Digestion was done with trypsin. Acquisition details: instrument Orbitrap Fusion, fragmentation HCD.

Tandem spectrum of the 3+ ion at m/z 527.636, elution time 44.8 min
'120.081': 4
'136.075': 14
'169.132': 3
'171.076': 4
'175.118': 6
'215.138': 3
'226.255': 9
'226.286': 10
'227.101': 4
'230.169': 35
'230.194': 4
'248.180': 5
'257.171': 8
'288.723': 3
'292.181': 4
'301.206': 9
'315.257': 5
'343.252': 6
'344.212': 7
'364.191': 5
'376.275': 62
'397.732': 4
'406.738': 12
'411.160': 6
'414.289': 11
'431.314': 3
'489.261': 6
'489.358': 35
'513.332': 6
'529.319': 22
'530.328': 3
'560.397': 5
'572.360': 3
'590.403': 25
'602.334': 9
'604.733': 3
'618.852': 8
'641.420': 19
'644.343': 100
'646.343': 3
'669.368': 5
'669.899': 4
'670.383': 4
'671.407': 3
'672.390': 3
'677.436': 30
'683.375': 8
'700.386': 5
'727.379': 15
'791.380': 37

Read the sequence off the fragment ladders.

Neutral precursor mass: 1579.886 Da, from m/z 527.636 at charge 3+.

y ions read from the C-terminal end; the starting point is water plus a proton (19.018):
y1 376.275: +357.257 = K(+229.16)
y2 489.358: +113.083 = L/I
y3 590.403: +101.045 = T
y4 677.436: +87.033 = S
Between the last y ion and the whole peptide (MH+): 903.46 = a stretch of undetermined residues

b series read N-terminus first; origin at a proton (1.007):
b1 301.206: +300.199 = A with the terminal +229.16
b2 414.289: +113.083 = L/I
b3 529.319: +115.030 = D
b4 644.343: +115.024 = D
b5 791.380: +147.037 = M(+15.99)

Given the precursor mass, the b ion at 791.380 and the y ion at 677.436 break bonds that are 113.08 apart: L/I

The peptide matched here is (+229.16)-ALDDM(+15.99)ISTLK(+229.16); its mass is calculated as 1579.890 Da. The ladders do not distinguish L from I.

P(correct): 0.99
Interpreted peaks: 644.343: b4, 376.275: y1, 791.380: b5, 230.169: intact tag, 489.358: y2, 677.436: y4, 590.403: y3, 529.319: b3, 727.379: b5-64, 414.289: b2, 301.206: b1, 215.138: int TL